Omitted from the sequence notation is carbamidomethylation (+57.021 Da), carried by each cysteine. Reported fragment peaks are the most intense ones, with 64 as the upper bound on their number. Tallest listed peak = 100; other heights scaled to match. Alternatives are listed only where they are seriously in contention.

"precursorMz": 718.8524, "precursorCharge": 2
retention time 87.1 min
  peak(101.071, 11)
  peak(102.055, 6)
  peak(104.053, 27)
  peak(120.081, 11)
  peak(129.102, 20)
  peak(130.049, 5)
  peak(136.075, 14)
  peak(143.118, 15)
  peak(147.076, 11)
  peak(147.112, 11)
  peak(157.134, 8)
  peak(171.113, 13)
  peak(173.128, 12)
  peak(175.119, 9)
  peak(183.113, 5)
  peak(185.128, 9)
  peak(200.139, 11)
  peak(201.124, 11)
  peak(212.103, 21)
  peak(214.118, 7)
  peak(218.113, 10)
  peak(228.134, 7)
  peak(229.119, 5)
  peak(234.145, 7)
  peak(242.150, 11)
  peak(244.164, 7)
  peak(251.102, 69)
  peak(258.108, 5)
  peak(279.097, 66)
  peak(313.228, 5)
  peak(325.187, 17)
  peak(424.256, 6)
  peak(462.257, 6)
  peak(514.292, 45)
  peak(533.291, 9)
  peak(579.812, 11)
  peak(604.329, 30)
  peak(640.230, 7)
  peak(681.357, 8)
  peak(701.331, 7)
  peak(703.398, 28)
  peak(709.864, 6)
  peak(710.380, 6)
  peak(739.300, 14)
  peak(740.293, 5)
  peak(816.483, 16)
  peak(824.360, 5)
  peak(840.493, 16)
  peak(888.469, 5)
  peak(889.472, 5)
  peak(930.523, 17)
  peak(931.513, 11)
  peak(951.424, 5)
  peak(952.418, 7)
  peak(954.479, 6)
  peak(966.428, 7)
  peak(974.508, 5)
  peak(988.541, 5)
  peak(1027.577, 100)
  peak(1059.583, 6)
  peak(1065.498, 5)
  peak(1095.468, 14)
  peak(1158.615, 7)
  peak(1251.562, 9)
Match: DYMPNLVAADLSK
Estimated confidence: very likely
Modified residues: none
Matched intensity: 70%
Interpreted peaks: 147.112 y1, 234.145 y2, 462.257 y4, 533.291 y5, 604.329 y6, 703.398 y7, 816.483 y8, 930.523 y9, 1027.577 y10, 514.292 y10^2, 1158.615 y11, 579.812 y11^2, 279.097 b2, 129.102 y1-H2O, 251.102 a2, 143.118 internal VA-CO, 171.113 internal VA, 173.128 internal LS-CO, 183.113 internal LS-H2O, 200.139 internal NL-CO, 201.124 internal LS, 212.103 internal PN, 228.134 internal NL, 229.119 internal DL, 242.150 internal VAA, 258.108 internal AAD, 325.187 internal PNL, 424.256 internal PNLV, 104.053 imm. M, 136.075 imm. Y

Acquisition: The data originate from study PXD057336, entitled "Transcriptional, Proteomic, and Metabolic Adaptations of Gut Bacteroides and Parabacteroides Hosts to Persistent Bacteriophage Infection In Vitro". Enzyme used for proteolysis: trypsin. Spectra were acquired by HCD fragmentation; the instrument was Orbitrap Exploris 480.